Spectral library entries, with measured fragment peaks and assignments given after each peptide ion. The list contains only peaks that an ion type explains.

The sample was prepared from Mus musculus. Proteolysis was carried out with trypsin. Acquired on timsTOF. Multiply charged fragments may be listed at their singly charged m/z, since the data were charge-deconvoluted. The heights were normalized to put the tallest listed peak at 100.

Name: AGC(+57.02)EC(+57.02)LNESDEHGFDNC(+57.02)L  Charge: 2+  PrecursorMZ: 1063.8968
274.122,21 y2-H2O
289.096,81 b3
290.080,48 int. C(+57.02)E
292.133,51 y2
418.140,33 b4
450.112,24 int. C(+57.02)EC(+57.02)
578.169,30 b5
862.350,33 y7
991.390,26 y8
1106.407,17 y9
1193.451,77 y10
1304.480,17 y11-H2O
1305.462,17 y11-NH3
1322.501,48 y11
1419.508,38 y12-NH3
1436.534,100 y12
1549.617,50 y13
1709.658,47 y14
Confidence in the match: almost certain, 99%